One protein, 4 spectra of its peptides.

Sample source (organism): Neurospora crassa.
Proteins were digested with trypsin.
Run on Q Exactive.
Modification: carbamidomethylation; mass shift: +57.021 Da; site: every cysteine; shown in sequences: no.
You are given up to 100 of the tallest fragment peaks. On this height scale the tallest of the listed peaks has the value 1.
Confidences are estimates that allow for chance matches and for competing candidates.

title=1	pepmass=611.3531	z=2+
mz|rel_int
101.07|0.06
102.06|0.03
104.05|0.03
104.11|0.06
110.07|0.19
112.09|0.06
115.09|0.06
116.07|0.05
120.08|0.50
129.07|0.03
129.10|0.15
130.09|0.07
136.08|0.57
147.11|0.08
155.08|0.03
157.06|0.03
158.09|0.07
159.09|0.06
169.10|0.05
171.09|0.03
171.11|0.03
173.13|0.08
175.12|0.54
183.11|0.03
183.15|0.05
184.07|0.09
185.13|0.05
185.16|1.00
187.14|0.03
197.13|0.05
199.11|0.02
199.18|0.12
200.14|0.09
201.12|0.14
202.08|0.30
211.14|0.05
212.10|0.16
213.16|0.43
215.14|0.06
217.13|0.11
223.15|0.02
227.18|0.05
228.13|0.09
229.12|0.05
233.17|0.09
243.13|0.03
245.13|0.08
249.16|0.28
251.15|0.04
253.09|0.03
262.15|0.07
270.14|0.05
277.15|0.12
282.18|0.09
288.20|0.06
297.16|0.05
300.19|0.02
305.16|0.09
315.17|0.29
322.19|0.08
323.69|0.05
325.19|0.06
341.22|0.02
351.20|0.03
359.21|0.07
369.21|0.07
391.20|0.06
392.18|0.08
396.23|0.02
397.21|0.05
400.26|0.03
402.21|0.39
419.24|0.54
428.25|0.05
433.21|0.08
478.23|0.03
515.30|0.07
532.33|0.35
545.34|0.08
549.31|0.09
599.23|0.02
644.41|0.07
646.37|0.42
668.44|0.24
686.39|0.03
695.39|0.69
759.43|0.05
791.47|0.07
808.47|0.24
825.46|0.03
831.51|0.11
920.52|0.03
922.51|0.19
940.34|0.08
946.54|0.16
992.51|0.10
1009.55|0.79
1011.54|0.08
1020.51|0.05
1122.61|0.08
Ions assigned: 185.16 (a2), 1009.55 (y8), 695.39 (y5), 136.08 (Y immonium), 419.24 (y3), 175.12 (y1), 120.08 (F immonium), 213.16 (b2), 402.21 (y3-NH3), 532.33 (y4), 202.08 (SN internal), 315.17 (LSN internal), 249.16 (LY-CO internal), 808.47 (y6), 922.51 (y7), 201.12 (LS internal), 277.15 (LY internal), 217.13 (PF-CO internal), 992.51 (y8-NH3), 184.07 (SN-H2O internal), 305.16 (y2-NH3), 200.14 (NL-CO internal), 228.13 (NL internal), 282.18 (b3-H2O), 173.13 (LS-CO internal), 245.13 (PF internal), 322.19 (y2), 515.30 (y4-NH3), 158.09 (y1-NH3), 391.20 (NLY internal), 112.09 (R-NH3 immonium), 428.25 (LSNL internal), 211.14 (LP internal), 297.16 (LSN-H2O internal), 183.15 (LP-CO internal), 397.21 (b4-NH3), 183.11 (LS-H2O internal), 478.23 (SNLY internal), 300.19 (b3), 396.23 (b4-H2O)
Top candidate: VLSNLYLPFR (0.99)

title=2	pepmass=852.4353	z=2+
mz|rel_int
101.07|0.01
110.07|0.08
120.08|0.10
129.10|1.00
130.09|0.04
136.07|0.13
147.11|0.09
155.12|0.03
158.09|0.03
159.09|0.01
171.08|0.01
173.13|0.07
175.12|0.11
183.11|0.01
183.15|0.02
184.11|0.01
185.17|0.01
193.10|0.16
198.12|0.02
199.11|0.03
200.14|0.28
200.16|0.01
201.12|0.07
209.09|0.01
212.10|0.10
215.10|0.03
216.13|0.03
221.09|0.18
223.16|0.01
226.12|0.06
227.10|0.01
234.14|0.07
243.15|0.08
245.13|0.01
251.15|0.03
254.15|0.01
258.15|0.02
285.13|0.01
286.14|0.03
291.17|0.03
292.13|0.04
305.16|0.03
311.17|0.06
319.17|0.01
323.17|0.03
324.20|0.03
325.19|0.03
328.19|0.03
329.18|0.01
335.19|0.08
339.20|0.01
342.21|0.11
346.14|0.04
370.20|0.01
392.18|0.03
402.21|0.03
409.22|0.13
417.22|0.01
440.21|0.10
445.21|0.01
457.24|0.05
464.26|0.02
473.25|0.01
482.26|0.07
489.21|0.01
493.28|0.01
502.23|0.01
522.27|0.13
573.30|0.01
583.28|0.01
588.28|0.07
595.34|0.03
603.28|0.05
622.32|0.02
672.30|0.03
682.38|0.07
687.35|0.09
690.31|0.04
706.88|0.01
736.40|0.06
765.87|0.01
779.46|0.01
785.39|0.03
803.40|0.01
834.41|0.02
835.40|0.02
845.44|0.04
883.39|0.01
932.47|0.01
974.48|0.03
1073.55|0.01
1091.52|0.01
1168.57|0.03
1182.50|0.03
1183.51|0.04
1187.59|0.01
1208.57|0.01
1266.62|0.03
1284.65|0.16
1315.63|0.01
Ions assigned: 129.10 (y1-H2O), 221.09 (b2), 1284.65 (y11), 193.10 (a2), 136.07 (Y immonium), 440.21 (PNVE internal), 120.08 (F immonium), 147.11 (y1), 335.19 (y3), 482.26 (y4), 234.14 (y2), 682.38 (y6), 311.17 (PNV internal), 603.28 (PNVEY internal), 292.13 (b3), 690.31 (PNVEYS internal), 845.44 (y7), 130.09 (y1-NH3), 402.21 (b4-H2O), 392.18 (VEY internal), 974.48 (y8), 595.34 (y5), 1266.62 (y11-H2O), 216.13 (y2-H2O), 464.26 (y4-H2O), 1187.59 (y10), 706.88 (y12^2), 1091.52 (b10-H2O), 1073.55 (y9)
Top candidate: GYAKPNVEYSIFTSK (0.99)

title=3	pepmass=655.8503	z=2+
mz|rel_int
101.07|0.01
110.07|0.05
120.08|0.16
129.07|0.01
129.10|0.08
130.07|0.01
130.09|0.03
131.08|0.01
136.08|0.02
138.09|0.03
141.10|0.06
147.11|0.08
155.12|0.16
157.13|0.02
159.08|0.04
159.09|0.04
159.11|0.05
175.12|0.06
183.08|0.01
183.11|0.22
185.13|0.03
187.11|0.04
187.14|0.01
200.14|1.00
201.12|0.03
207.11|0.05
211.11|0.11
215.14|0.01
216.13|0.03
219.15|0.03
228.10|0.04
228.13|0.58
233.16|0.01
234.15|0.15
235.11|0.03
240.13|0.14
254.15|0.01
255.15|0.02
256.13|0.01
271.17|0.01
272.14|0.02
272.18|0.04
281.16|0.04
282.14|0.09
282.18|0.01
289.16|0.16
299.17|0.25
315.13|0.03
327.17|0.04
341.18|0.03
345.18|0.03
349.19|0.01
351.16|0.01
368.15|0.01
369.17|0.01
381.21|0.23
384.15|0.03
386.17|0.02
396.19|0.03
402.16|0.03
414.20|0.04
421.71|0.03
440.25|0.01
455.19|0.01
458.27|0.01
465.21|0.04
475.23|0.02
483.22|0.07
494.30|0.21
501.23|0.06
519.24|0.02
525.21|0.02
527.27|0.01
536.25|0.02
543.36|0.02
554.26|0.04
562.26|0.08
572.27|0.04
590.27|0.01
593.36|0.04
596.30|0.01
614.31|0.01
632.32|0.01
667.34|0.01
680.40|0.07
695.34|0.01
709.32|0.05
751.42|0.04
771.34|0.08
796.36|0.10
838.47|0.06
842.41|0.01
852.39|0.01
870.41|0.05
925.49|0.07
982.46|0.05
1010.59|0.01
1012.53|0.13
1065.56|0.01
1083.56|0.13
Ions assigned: 200.14 (a2), 228.13 (b2), 299.17 (b3), 381.21 (y3), 494.30 (y4), 120.08 (F immonium), 234.15 (y2), 1083.56 (y11), 1012.53 (y10), 211.11 (b2-NH3), 282.14 (b3-NH3), 129.10 (y1-H2O), 147.11 (y1), 925.49 (y9), 680.40 (y6), 838.47 (y8), 207.11 (FS-CO internal), 159.11 (SV-CO internal), 593.36 (y5), 751.42 (y7), 281.16 (b3-H2O), 187.11 (SV internal), 159.08 (AS internal), 130.09 (y1-NH3), 235.11 (FS internal), 216.13 (y2-H2O), 345.18 (SASV internal), 185.13 (LA internal), 157.13 (LA-CO internal), 369.17 (b4-NH3), 1065.56 (y11-H2O), 131.08 (AS-CO internal), 271.17 (a3)
Top candidate: NLASSSASVIFSK (0.99)

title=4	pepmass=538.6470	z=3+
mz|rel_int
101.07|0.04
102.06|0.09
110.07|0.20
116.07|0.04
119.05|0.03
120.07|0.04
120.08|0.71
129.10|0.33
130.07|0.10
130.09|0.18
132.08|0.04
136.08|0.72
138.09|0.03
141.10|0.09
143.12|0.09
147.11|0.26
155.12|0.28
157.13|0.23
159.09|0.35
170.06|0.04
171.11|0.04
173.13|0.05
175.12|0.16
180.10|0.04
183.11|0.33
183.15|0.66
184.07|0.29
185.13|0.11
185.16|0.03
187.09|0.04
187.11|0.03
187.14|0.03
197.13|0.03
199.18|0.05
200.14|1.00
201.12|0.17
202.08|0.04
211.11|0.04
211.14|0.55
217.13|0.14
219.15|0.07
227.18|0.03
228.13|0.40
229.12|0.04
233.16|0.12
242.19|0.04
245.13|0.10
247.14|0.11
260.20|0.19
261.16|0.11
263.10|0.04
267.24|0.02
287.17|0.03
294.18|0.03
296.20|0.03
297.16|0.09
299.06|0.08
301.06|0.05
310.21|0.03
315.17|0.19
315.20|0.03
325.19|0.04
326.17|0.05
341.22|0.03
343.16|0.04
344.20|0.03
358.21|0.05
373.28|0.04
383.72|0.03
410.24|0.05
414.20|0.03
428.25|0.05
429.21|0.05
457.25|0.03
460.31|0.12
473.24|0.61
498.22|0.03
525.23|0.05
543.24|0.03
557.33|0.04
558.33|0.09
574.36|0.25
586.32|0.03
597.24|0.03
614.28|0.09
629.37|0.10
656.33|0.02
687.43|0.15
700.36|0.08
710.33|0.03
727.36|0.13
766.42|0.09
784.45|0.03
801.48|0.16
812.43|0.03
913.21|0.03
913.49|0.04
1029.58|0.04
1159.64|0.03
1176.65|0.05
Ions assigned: 200.14 (a2), 120.08 (F immonium), 473.24 (PLFD internal), 228.13 (b2), 129.10 (y1-H2O), 147.11 (y1), 574.36 (y5), 260.20 (y2), 315.17 (INS internal), 130.09 (y1-NH3), 801.48 (y7), 687.43 (y6), 460.31 (y4), 297.16 (INS-H2O internal), 700.36 (b6), 429.21 (NINS internal), 358.21 (PLF internal), 1176.65 (y10), 428.25 (INSL internal), 343.16 (DIN internal), 557.33 (y5-NH3), 325.19 (b3), 1029.58 (y9), 211.11 (b2-NH3), 373.28 (y3), 242.19 (y2-H2O), 341.22 (INI internal), 784.45 (y7-NH3), 187.14 (y3^2), 1159.64 (y10-NH3), 586.32 (PLFDI internal)
Top candidate: NLPLFDININSLIK (0.99)

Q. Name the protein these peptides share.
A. Small ribosomal subunit protein uS3m (var1, P23351).

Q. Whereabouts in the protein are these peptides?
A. NLASSSASVIFSK (12-24), NLPLFDININSLIK (70-83), VLSNLYLPFR (180-189), GYAKPNVEYSIFTSK (479-493).

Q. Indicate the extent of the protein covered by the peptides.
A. They cover 10% of the protein, 52 of its 508 residues.